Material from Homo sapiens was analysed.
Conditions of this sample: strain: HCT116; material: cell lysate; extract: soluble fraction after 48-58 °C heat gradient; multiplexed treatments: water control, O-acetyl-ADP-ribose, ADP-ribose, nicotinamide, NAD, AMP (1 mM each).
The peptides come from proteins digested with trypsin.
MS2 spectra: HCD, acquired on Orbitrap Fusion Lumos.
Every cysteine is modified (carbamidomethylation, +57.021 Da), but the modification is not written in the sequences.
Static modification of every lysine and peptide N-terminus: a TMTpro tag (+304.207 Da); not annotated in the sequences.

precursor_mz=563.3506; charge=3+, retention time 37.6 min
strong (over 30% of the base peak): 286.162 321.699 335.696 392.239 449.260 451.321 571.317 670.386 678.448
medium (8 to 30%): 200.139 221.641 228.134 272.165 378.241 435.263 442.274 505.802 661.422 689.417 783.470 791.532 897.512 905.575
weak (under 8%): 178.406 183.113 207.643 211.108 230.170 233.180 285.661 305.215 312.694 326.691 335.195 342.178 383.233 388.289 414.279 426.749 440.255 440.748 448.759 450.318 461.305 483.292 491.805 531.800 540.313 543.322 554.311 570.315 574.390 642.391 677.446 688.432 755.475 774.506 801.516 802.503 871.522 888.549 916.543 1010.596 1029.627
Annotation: 335.70 is b_3++; 286.16 is b_2++; 451.32 is y_1; 449.26 is b_5++; 678.45 is y_3; 571.32 is b_2; 670.39 is b_3; 392.24 is b_4++; 442.27 is b_1; 897.51 is b_5; 783.47 is b_4; 200.14 is int IN-CO; 228.13 is int IN; 661.42 is y_3-NH3; 791.53 is y_4; 505.80 is b_6++; 221.64 is b_1++; 905.58 is y_5; 642.39 is a_3; 305.22 is intact tag; 888.55 is y_5-NH3; 414.28 is a_1; 554.31 is b_7-NH3++; 543.32 is a_2; 774.51 is y_4-NH3; 440.26 is b_5-H2O++; 440.75 is b_5-NH3++; 326.69 is b_3-H2O++; 342.18 is int NIN; 755.48 is a_4; 383.23 is b_4-H2O++; 1010.60 is b_6
Sequences that fit:
- HEVININLK (prob. 0.99)
Modifications: only the fixed ones | Elemental formula: C64[13C]14H132N16[15N]4O20 | Precursor mass error: +1.3 ppm | Matched intensity: 80% | Cleavages seen: 7 of 8 | Taxon: Homo sapiens | Order taken from the database: N7-L8